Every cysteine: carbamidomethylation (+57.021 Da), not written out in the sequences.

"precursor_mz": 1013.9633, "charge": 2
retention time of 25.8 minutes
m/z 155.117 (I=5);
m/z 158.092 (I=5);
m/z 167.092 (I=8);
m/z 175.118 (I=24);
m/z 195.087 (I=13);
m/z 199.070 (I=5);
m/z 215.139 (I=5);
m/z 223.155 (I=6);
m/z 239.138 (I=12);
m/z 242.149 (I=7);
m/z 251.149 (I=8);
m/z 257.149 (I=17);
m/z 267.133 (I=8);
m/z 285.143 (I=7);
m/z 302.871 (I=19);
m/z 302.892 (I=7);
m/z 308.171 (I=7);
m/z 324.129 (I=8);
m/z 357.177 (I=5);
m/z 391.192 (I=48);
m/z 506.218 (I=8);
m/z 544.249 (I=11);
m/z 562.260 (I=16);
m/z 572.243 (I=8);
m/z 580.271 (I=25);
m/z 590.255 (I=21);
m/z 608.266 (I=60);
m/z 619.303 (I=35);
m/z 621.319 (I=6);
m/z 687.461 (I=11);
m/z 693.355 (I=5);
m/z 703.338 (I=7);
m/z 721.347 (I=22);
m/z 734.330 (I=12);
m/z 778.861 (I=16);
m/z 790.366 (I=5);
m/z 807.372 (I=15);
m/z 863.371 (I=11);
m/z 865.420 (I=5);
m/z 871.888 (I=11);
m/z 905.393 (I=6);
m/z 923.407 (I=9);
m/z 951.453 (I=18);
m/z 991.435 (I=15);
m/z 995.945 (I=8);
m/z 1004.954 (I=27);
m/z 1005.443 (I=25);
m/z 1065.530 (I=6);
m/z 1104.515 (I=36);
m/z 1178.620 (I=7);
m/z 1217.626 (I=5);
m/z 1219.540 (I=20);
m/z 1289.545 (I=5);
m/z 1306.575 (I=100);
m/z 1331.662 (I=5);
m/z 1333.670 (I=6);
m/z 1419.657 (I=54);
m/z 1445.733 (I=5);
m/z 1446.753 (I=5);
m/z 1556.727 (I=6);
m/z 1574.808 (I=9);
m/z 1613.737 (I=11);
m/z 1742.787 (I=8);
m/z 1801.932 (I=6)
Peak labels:
175.118 y_1 +R
391.192 y_3 +SE
506.218 y_4 +D
619.303 y_5 +L
734.330 y_6 +D
863.371 y_7 +E
991.435 y_8 +Q
1104.515 y_9 +L
1219.540 y_10 +D
1306.575 y_11 +S
1419.657 y_12 +I
1556.727 y_13 +H
778.861 y_13++
1613.737 y_14 +G
807.372 y_14++
1742.787 y_15 +E
871.888 y_15++
285.143 b_2 +[Acetyl]-EL
608.266 b_5 +EGH
721.347 b_6 +I
923.407 b_8 +SD
158.092 y_1-NH3
544.249 y_9-NH3++
1289.545 y_11-NH3
267.133 b_2-H2O
590.255 b_5-H2O
703.338 b_6-H2O
790.366 b_7-H2O
905.393 b_8-H2O
257.149 a_2
580.271 a_5
693.355 a_6
1004.954 precursor-H2O++
1005.443 precursor-NH3++
167.092 internal-GH-CO
195.087 internal-GH
223.155 internal-HI-CO
242.149 internal-LQ
251.149 internal-HI
308.171 internal-GHI
324.129 internal-EGH
357.177 internal-DLQ
What it could be:
1) [Acetyl]-ELEGHISDLQEDLDSER, probability 0.80

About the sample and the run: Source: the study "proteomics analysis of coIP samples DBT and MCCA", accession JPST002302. The sample is from Mus musculus. Digestion enzyme: trypsin. Instrument: Q Exactive; fragmentation: HCD.